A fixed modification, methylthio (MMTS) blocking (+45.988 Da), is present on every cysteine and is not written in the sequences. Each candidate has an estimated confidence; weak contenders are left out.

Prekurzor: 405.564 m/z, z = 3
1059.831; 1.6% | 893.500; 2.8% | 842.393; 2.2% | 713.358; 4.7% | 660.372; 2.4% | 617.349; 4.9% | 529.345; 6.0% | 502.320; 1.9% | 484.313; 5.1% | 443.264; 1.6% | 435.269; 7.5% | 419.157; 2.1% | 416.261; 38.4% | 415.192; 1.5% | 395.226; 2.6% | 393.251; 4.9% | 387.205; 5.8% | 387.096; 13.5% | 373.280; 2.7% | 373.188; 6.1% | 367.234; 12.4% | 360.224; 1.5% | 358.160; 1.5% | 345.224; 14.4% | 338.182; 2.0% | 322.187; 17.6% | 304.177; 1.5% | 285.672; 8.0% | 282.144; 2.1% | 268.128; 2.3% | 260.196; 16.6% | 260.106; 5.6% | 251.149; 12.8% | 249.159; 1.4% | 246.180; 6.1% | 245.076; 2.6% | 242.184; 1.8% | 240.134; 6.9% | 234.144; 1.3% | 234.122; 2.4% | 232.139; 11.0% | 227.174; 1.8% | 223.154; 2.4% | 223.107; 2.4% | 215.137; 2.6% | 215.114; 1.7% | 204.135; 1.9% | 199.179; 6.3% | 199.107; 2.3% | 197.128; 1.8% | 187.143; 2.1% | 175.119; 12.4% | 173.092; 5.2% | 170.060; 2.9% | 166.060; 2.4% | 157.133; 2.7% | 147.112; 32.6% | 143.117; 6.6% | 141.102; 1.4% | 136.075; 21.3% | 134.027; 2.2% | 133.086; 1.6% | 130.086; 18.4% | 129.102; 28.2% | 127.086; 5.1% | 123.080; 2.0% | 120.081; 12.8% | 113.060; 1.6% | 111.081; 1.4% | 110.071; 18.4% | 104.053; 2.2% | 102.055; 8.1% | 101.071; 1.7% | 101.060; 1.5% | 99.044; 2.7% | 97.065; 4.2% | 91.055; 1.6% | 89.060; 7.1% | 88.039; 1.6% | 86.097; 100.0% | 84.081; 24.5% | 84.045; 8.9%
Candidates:
1. ALHLYDEILK (0.99)
Share of listed intensity explained: 59%
Bond coverage: 7 of 9
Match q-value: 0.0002
Protein match: Protein SGT1 (SGT1, Q08446)
Protein positions: 23-32
Measured neutral mass: 1213.670 Da
Fragment assignments: 84.045 (immonium E-H2O) | 84.081 (immonium K-NH3) | 86.097 (immonium L/I) | 88.039 (immonium D) | 102.055 (immonium E) | 110.071 (immonium H) | 129.102 (y1-H2O) | 130.086 (y1-NH3) | 136.075 (immonium Y) | 147.112 (y1) | 157.133 (a2) | 187.143 (y3++) | 199.179 (IL-CO internal) | 223.154 (LH-CO internal) | 227.174 (IL internal) | 242.184 (y2-H2O) | 245.076 (DE internal) | 251.149 (LH internal) | 260.196 (y2) | 304.177 (b3-H2O) | 322.187 (b3) | 358.160 (DEI internal) | 373.280 (y3) | 435.269 (b4) | 484.313 (y4-H2O) | 502.320 (y4) | 617.349 (y5) | 713.358 (b6) | 842.393 (b7) | 893.500 (y7)

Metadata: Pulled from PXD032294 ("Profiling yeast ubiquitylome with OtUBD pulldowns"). Species of origin: Saccharomyces cerevisiae. Enzymatic digestion was performed using trypsin. The measurements were made on Q Exactive.